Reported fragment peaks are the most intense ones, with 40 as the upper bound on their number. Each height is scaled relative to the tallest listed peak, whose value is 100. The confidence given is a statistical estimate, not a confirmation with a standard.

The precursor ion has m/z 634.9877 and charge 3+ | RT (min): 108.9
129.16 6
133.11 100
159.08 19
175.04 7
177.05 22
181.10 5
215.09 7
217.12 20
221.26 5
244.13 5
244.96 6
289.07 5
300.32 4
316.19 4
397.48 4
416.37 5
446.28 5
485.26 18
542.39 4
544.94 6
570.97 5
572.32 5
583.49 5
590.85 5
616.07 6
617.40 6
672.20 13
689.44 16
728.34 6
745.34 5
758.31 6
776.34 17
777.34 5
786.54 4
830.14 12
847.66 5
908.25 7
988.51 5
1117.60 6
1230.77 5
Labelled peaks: {"446.28": "y(3) +WIK", "745.34": "y(6) +ALD", "988.51": "y(8) +DK", "1117.60": "y(9) +E", "1230.77": "y(10) +L", "616.07": "y(10)++", "830.14": "y(13)++ +WEL", "244.96": "b(2) +DE", "129.16": "y(1)-H2O", "217.12": "a(2)", "672.20": "b(11)++ or y(11)++", "159.08": "imm. W"}
Sequence: DEWELLEDKALDWIK
Estimated confidence: confident, 99%
Close rivals: none close
Modified residues: none | Molecular formula: C88H131N19O28 | Monoisotopic mass: 1901.9411 Da | Explained intensity: 27% | Bonds covered: 6 of 14 | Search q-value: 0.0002 | From protein: MGC83495 protein (vwa5a.2.L, Q6IND5) | Location: 818-832 | Organism: Xenopus laevis | Precursor neutral mass: 1901.941 Da | Residues whose order the peaks leave open: D1-E2, W3-L5, D8-K9, A10-D12, W13-K15

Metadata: The biological source of the sample is Xenopus laevis. Conditions of this sample: material: egg extract; extract: biotinylated H3.3 N-terminal tail peptide pull-down, streptavidin beads. Peptides were generated by digestion with trypsin. Recorded with HCD fragmentation (instrument: Orbitrap Fusion). The fragment scans are low resolution (about ±0.5 m/z).